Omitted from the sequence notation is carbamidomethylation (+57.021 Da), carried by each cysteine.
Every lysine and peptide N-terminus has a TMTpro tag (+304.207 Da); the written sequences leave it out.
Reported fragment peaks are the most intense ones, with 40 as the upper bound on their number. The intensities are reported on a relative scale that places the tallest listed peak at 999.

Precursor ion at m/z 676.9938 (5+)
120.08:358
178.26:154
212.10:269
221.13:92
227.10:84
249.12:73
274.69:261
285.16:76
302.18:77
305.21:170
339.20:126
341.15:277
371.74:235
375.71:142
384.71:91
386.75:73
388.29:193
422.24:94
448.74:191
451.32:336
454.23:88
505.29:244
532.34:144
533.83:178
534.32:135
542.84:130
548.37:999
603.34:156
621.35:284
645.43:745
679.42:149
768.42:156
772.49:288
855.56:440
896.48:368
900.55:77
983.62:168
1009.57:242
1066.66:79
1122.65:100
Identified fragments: immonium F 120.08, int(PN) 212.10, int(PE) 227.10, y2++ 274.69, int(VQG) 285.16, tag ion 305.21, int(PNE) 341.15, y1 451.32, int(PNEI) 454.23, b2 534.32, y2 548.37, b3-H2O 603.34, b3 621.35, y3 679.42, b4 768.42, int(PELK) 772.49, b5 896.48, b6 1009.57, b7 1122.65
Peptide call: TQSFQLIVQGAPELKPNEIMPK (0.90)
Mods: only the fixed ones; Calculated monoisotopic mass: 3379.9359 Da; Precursor mass error: -1.0 ppm; Bonds covered: 9 of 21; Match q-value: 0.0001; Measured neutral mass: 3379.933 Da; Order not shown by the fragments: T1-Q2, V8-I19

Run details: Origin (species): Mus musculus. The sample: material: heart. Digestion enzyme: trypsin. Recorded with HCD fragmentation (instrument: Orbitrap Fusion Lumos).